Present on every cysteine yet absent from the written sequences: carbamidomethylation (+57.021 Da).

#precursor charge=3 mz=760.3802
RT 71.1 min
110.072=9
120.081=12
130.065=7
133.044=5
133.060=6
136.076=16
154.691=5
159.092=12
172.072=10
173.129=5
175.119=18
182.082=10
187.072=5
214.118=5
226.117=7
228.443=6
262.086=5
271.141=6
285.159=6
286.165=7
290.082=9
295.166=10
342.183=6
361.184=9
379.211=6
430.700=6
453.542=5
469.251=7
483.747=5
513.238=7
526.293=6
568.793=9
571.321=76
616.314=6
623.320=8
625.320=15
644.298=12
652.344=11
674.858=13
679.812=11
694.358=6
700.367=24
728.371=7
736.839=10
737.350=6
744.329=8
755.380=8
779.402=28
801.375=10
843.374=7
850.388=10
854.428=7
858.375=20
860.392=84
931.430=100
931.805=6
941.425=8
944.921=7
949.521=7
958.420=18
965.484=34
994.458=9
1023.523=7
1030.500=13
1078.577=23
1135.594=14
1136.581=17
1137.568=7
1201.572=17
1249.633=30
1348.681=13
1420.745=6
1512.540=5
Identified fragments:
| m/z | ion |
|---|---|
| 110.072 | immonium H |
| 133.044 | immonium C(cam) |
| 159.092 | immonium W |
| 172.072 | internal GN |
| 173.129 | a2 |
| 175.119 | y1 |
| 187.072 | internal AD |
| 214.118 | internal NV |
| 262.086 | internal CE-CO |
| 271.141 | internal GNV |
| 285.159 | internal IGN |
| 286.165 | y5++ |
| 290.082 | internal CE |
| 361.184 | y3 |
| 430.700 | y7++ |
| 571.321 | y5 |
| 616.314 | b12-H2O++ |
| 623.320 | b6 |
| 625.320 | b12++ |
| 674.858 | b13++ |
| 700.367 | y6 |
| 779.402 | b8 |
| 843.374 | y7-NH3 |
| 860.392 | y7 |
| 931.430 | y8 |
| 965.484 | b9 |
| 1030.500 | y9 |
| 1078.577 | b10 |
| 1135.594 | b11 |
| 1201.572 | y11 |
| 1249.633 | b12 |
What it could be:
1) LSDVAHGVWIGNVACEPLADR (prob. 99%)
Mods: only the fixed ones
Elemental formula: C99H155N29O31S
Observed mass: 2278.119 Da
Residues the ladder does not order: L1-H6, G7-V8, P17-L18, A19-D20

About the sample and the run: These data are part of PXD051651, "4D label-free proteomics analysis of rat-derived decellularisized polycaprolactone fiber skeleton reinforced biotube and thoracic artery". Derived from Rattus norvegicus. Conditions of this sample: material: decellularized polycaprolactone fiber reinforced biotube. Protease used: trypsin. Fragmentation: HCD; instrument: Orbitrap Fusion.